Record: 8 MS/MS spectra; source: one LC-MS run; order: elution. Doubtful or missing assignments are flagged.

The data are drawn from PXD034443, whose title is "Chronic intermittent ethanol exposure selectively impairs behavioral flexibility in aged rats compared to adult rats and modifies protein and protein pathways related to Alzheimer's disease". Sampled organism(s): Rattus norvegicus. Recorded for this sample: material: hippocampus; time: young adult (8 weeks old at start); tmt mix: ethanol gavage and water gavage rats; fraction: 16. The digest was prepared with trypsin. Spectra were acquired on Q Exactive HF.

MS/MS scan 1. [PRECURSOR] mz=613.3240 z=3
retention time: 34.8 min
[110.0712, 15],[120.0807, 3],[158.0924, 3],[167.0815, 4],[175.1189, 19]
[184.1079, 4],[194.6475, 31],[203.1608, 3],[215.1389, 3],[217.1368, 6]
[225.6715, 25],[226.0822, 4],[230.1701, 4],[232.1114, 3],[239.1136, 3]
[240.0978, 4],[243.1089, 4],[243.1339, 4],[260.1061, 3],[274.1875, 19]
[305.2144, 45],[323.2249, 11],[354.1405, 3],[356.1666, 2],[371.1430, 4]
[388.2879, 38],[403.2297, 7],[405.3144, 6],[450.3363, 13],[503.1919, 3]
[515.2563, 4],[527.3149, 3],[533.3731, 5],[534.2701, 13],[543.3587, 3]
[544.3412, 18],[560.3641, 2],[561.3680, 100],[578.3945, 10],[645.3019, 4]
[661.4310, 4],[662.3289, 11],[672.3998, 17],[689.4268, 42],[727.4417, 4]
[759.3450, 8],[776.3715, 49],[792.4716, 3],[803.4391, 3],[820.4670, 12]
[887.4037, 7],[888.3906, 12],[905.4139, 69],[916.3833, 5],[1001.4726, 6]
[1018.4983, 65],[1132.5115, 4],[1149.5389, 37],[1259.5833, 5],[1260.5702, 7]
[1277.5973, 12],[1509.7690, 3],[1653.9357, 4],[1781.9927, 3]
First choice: (+304.21)-KQQMLENQMEVR
Assignment confidence: moderate, 65%
Close rivals: K(+304.21)QQMLENQMEVR (very low, 35%)
Precursor neutral mass: 1836.950 Da
Ion assignments (best match):
- 561.3680: b2
- 905.4139: y7
- 1018.4983: y8
- 776.3715: y6
- 305.2144: tag ion
- 689.4268: b3
- 1149.5389: y9
- 274.1875: y2
- 175.1189: y1
- 544.3412: b2-NH3
- 672.3998: b3-NH3
- 534.2701: y4
- 820.4670: b4
- 888.3906: y7-NH3
- 1277.5973: y10
- 662.3289: y5
- 759.3450: y6-NH3
- 887.4037: y7-H2O
- 403.2297: y3
- 1260.5702: y10-NH3
- 1001.4726: y8-NH3
- 405.3144: a1
- 1259.5833: y10-H2O
- 533.3731: a2
- 645.3019: y5-NH3
- 243.1089: int. NQ
- 661.4310: a3
- 243.1339: int. LE
- 1132.5115: y9-NH3
- 158.0924: y1-NH3
- 260.1061: int. QM
- 543.3587: b2-H2O
- 803.4391: b4-NH3
- 232.1114: int. QM-CO
- 215.1389: int. LE-CO
- 792.4716: a4
- 503.1919: int. ENQM

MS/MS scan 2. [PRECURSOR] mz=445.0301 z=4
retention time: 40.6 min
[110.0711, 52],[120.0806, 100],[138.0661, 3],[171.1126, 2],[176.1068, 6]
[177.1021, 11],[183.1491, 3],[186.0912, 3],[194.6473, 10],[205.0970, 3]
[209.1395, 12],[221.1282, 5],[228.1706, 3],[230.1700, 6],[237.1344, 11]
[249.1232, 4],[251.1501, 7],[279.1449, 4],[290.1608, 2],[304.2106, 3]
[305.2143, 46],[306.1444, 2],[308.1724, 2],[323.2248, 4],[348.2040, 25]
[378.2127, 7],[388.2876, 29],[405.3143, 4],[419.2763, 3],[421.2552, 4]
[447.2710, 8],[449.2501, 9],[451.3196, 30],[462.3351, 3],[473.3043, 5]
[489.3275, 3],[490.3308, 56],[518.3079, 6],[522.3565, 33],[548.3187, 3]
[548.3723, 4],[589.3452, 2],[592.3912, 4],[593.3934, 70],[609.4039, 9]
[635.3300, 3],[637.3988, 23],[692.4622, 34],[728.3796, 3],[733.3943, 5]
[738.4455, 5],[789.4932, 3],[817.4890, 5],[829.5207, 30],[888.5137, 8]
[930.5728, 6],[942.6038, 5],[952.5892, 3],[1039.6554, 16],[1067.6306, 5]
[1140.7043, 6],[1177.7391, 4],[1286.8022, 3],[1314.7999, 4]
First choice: (+304.21)-KGFTPLHVAAK(+304.21)
Assignment confidence: high, 90%
Close rivals: K(+304.21)GFTPLHVAAK(+304.21) (very low, 10%)
PTMs: a TMTpro tag on the N-terminus and a TMTpro tag on K11
Error: +0.3 ppm
Precursor neutral mass: 1776.091 Da
Ion assignments (best match):
- 120.0806: immonium F
- 593.3934: y3
- 490.3308: b2
- 110.0711: immonium H
- 305.2143: tag ion
- 692.4622: y4
- 522.3565: y2
- 829.5207: y5
- 451.3196: y1
- 348.2040: int. PLH
- 637.3988: b3
- 1039.6554: y7
- 209.1395: int. HV-CO
- 237.1344: int. HV
- 177.1021: int. GF-CO
- 609.4039: a3
- 449.2501: int. TPLH
- 447.2710: int. PLHV
- 251.1501: int. LH
- 1140.7043: y8
- 518.3079: int. PLHVA
- 930.5728: b6-H2O
- 942.6038: y6
- 1067.6306: b7-H2O
- 473.3043: b2-NH3
- 817.4890: b5-H2O
- 221.1282: int. FT-CO
- 738.4455: b4
- 249.1232: int. FT
- 405.3143: a1
- 421.2552: int. LHVA
- 205.0970: int. GF
- 462.3351: a2
- 306.1444: int. GFT
- 308.1724: int. HVA
- 589.3452: int. PLHVAA
- 171.1126: int. VA

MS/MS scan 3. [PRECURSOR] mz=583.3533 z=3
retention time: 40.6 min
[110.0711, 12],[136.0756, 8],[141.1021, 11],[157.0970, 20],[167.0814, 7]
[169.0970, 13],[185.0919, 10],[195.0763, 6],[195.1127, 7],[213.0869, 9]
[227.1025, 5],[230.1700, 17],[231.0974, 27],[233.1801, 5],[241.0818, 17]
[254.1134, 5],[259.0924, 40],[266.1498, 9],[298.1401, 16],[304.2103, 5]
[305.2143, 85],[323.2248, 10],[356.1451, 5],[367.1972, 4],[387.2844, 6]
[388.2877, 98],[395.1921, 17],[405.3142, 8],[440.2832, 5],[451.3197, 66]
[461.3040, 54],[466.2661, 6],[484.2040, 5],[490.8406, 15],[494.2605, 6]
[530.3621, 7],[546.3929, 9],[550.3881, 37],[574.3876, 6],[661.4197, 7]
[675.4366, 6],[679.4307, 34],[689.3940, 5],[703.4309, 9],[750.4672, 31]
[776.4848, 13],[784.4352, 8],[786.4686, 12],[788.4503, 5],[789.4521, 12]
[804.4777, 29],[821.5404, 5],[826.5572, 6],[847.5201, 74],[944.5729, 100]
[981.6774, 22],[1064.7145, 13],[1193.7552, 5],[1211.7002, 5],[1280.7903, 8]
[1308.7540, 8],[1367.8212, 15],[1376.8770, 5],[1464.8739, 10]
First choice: EEIK(+304.21)PPAEVK(+304.21)
Assignment confidence: very high, 99%
PTMs: a TMTpro tag on K4 and a TMTpro tag on K10
Error: +0.2 ppm
Precursor neutral mass: 1747.038 Da
Ion assignments:
- 944.5729: y6
- 305.2143: tag ion
- 847.5201: y5
- 451.3197: y1
- 259.0924: b2
- 550.3881: y2
- 679.4307: y3
- 750.4672: y4
- 804.4777: b4
- 231.0974: a2
- 395.1921: int. PPAE
- 241.0818: b2-H2O
- 298.1401: int. PAE
- 169.0970: int. PA
- 776.4848: a4
- 786.4686: b4-H2O
- 141.1021: int. PA-CO
- 266.1498: int. PPA
- 546.3929: int. IK(+304.21)
- 195.1127: int. PP
- 661.4197: y3-H2O
- 530.3621: int. K(+304.21)P
- 675.4366: int. EIK(+304.21)
- 494.2605: int. PPAEV
- 1376.8770: y7

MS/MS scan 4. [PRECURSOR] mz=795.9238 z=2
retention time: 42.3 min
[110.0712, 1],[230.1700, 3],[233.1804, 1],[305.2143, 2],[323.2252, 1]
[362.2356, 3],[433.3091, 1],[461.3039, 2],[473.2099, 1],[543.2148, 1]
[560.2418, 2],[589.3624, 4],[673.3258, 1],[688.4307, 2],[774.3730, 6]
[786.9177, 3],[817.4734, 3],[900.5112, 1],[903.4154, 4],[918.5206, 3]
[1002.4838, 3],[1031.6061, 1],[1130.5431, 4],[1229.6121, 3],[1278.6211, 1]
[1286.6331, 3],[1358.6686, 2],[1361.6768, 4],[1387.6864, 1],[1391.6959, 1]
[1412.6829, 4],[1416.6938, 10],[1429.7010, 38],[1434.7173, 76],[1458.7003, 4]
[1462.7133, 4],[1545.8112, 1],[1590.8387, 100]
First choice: (+304.21)-GVQVETISS(-18.01)GDGR
Assignment confidence: low, 50%
Close rivals: (+304.21)-GVQVETISSGD(-18.01)GR (very low, 30%); (+304.21)-GVQVETIS(-18.01)SGDGR (very low, 5%)
Precursor neutral mass: 1589.833 Da
Ion assignments (best match):
- 1590.8387: p
- 774.3730: y8
- 589.3624: b3
- 1130.5431: y11
- 903.4154: y9
- 817.4734: b5
- 1002.4838: y10
- 786.9177: p-H2O++
- 918.5206: b6
- 362.2356: b1
- 1229.6121: y12
- 688.4307: b4
- 461.3039: b2
- 560.2418: y6
- 305.2143: tag ion
- 900.5112: b6-H2O
- 433.3091: a2
- 543.2148: y6-NH3
- 673.3258: y7
- 473.2099: y5
- 1031.6061: b7

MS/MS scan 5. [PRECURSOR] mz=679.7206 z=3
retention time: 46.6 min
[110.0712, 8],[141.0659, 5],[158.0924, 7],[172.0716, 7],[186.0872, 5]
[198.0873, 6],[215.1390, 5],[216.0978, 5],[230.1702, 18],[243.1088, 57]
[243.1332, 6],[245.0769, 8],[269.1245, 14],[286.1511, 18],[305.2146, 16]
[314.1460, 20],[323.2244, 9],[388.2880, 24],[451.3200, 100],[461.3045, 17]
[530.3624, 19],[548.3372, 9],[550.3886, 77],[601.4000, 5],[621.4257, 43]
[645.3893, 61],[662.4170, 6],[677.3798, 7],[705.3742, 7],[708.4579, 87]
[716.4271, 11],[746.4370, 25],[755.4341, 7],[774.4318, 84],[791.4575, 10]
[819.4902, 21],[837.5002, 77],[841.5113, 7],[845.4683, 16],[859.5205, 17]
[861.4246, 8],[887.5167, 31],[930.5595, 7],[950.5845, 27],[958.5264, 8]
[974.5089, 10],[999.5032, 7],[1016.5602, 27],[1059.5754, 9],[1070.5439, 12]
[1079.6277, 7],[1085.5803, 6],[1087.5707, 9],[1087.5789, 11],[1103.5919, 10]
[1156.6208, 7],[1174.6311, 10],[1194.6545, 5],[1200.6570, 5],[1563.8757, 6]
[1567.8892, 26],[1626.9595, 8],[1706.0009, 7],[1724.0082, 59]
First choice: AGNAPK(+304.21)DEIESAVK(+304.21)
Assignment confidence: very high, 99%
PTMs: a TMTpro tag on K6 and a TMTpro tag on K14
Error: +0.0 ppm
Precursor neutral mass: 2036.140 Da
Ion assignments:
- 451.3200: y1
- 708.4579: y4
- 774.4318: int. PK(+304.21)DE
- 837.5002: y5
- 550.3886: y2
- 645.3893: int. PK(+304.21)D
- 1724.0082: y10
- 243.1088: b3
- 621.4257: y3
- 887.5167: int. PK(+304.21)DEI
- 950.5845: y6
- 1016.5602: int. PK(+304.21)DEIE
- 819.4902: y5-H2O
- 314.1460: b4
- 530.3624: int. PK(+304.21)
- 286.1511: a4
- 305.2146: tag ion
- 1070.5439: b8-NH3
- 716.4271: int. APK(+304.21)D
- 1087.5707: b8
- 548.3372: int. K(+304.21)D
- 1059.5754: a8
- 245.0769: int. DE
- 1626.9595: y9
- 958.5264: b7
- 158.0924: int. NA-CO
- 172.0716: int. GN
- 1706.0009: y10-H2O
- 677.3798: int. K(+304.21)DE
- 1079.6277: y7
- 243.1332: int. EI
- 1194.6545: y8
- 215.1390: int. EI-CO
- 186.0872: int. NA
- 601.4000: int. APK(+304.21)
- 1200.6570: b9

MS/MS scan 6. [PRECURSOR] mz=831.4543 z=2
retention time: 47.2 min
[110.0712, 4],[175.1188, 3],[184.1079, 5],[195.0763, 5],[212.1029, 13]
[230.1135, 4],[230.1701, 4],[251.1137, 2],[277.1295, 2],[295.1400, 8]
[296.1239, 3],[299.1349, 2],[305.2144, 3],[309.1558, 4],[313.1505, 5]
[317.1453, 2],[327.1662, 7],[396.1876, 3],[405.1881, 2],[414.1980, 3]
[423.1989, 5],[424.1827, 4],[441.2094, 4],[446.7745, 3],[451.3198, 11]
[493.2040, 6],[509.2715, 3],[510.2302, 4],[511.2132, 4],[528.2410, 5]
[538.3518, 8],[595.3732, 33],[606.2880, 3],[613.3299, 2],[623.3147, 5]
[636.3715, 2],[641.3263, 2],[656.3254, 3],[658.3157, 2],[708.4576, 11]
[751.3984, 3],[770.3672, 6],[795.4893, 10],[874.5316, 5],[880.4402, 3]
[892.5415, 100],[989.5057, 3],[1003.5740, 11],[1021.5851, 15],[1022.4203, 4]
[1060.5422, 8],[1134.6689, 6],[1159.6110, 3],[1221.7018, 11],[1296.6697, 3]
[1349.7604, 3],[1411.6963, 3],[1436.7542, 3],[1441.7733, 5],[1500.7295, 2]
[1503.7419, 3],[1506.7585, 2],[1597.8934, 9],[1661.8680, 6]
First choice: NPTQSLEPSIGSK(+304.21)
Assignment confidence: very high, 99%
PTMs: a TMTpro tag on K13
Error: -1.0 ppm
Precursor neutral mass: 1660.894 Da
Ion assignments:
- 892.5415: y6
- 595.3732: y3
- 1021.5851: y7
- 212.1029: b2
- 708.4576: y4
- 1221.7018: y9
- 451.3198: y1
- 1003.5740: y7-H2O
- 795.4893: y5
- 295.1400: b3-H2O
- 538.3518: y2
- 327.1662: int. PTQ
- 1134.6689: y8
- 770.3672: b7
- 195.0763: b2-NH3
- 528.2410: b5
- 874.5316: y6-H2O
- 623.3147: b6-H2O
- 313.1505: b3
- 184.1079: a2
- 423.1989: b4-H2O
- 441.2094: b4
- 309.1558: int. PTQ-H2O
- 510.2302: b5-H2O
- 230.1135: int. TQ
- 424.1827: b4-NH3
- 511.2132: b5-NH3
- 656.3254: int. PTQSLE
- 296.1239: b3-NH3
- 305.2144: tag ion
- 414.1980: int. PTQS
- 446.7745: y6++
- 1349.7604: y10
- 299.1349: int. TQS-H2O
- 641.3263: b6
- 613.3299: a6
- 317.1453: int. TQS

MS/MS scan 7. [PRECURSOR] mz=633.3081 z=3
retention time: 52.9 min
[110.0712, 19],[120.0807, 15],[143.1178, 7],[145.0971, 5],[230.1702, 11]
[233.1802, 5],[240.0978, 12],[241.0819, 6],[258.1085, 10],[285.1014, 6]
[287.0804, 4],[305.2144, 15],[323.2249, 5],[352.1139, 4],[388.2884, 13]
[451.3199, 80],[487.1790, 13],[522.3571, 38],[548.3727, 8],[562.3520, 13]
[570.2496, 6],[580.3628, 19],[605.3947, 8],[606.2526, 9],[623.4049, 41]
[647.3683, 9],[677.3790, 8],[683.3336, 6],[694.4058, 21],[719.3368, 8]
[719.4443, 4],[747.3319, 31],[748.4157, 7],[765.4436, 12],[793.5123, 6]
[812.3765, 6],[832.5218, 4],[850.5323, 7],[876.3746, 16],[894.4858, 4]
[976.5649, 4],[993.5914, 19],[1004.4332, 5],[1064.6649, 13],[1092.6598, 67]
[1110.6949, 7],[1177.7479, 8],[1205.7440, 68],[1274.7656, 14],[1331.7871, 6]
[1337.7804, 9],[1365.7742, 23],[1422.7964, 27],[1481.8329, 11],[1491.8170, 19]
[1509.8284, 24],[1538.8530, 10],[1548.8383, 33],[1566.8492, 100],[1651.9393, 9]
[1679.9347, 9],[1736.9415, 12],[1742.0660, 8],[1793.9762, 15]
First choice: HM(+15.99)MAFIEQEANEK(+304.21)
Assignment confidence: high, 90%
PTMs: oxidation on M2 and a TMTpro tag on K13
Error: -0.5 ppm
Precursor neutral mass: 1896.902 Da
Ion assignments:
- 451.3199: y1
- 747.3319: b6
- 694.4058: y3
- 110.0712: immonium H
- 580.3628: y2
- 876.3746: b7
- 120.0807: immonium F
- 305.2144: tag ion
- 562.3520: y2-H2O
- 487.1790: b4
- 765.4436: y4
- 677.3790: y3-NH3
- 719.3368: a6
- 748.4157: y4-NH3
- 683.3336: b6-CH4SO
- 812.3765: b7-CH4SO
- 285.1014: b2
- 570.2496: b5-CH4SO
- 1004.4332: b8
- 894.4858: y5

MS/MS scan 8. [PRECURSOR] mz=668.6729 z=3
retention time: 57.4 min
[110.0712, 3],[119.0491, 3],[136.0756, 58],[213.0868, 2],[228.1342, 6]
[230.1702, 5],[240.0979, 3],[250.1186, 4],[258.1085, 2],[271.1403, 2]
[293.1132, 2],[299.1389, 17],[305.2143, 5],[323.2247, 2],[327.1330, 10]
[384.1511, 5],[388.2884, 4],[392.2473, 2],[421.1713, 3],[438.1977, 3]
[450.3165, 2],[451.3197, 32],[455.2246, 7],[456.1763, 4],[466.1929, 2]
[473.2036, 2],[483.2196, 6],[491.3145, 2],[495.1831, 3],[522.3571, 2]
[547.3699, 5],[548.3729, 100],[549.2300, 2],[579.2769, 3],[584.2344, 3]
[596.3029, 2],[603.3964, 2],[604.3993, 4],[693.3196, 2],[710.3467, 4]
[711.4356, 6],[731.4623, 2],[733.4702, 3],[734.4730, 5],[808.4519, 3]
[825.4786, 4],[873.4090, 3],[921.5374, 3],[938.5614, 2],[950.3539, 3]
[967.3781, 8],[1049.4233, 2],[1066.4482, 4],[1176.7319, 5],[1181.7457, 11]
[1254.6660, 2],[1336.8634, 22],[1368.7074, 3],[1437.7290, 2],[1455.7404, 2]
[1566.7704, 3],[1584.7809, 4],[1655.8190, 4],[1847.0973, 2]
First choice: YYEQPDNGVLNYPK(+304.21)
Assignment confidence: very high, 99%
PTMs: a TMTpro tag on K14
Error: +0.4 ppm
Precursor neutral mass: 2002.997 Da
Ion assignments:
- 548.3729: y2
- 136.0756: immonium Y
- 451.3197: y1
- 299.1389: a2
- 327.1330: b2
- 967.3781: b8
- 228.1342: int. LN
- 711.4356: y3
- 483.2196: int. PDNGV
- 384.1511: int. PDNG
- 305.2143: tag ion
- 1066.4482: b9
- 456.1763: b3
- 825.4786: y4
- 584.2344: b4
- 950.3539: b8-NH3
- 240.0979: int. EQ-H2O
- 808.4519: y4-NH3
- 921.5374: y5-NH3
- 421.1713: int. YEQ
- 293.1132: int. YE
- 213.0868: int. PD
- 1049.4233: b9-NH3
- 596.3029: int. PDNGVL
- 938.5614: y5
- 271.1403: int. NGV
- 258.1085: int. EQ